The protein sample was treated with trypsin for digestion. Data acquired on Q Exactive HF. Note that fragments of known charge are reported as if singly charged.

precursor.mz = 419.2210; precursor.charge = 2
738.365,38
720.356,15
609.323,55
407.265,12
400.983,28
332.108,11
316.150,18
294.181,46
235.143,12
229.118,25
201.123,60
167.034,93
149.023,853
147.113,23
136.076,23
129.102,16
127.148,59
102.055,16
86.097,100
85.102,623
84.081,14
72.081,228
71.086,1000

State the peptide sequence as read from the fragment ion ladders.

Precursor m/z 419.2210 at 2+ works out to 836.427 Da neutral mass.

y series, reading in from the C-terminus, initial value water plus a proton (19.018):
y1 147.113: +128.095 = K
y2 294.181: +147.068 = F
y3 407.265: +113.084 = L/I
y5 609.323: +202.058 = a gap consistent with A + M, or C + V, or D + S
y6 738.365: +129.042 = E
Spacing between the final y ion and MH+: 99.07 = V

b series (read from the N-terminus; start 1.007, a proton):
b2 229.118: +228.111 = a gap consistent with D + L/I, or E + V, or M + P
b3 316.150: +87.032 = S

Joining the ladders at b 316.150 and y 407.265: 115.03 = D

The matching peptide is VESDIFK; 836.428 Da is its calculated mass. The masses do not tell L from I, so that choice is not read from the ladders.

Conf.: 0.99
Peak assignments: 72.081 is V immonium, 84.081 is K-NH3 immonium, 86.097 is L/I immonium, 102.055 is E immonium, 129.102 is y1-H2O+, 147.113 is y1+, 201.123 is a2+, 229.118 is b2+, 294.181 is y2+, 316.150 is b3+, 407.265 is y3+, 609.323 is y5+, 720.356 is y6-H2O+, 738.365 is y6+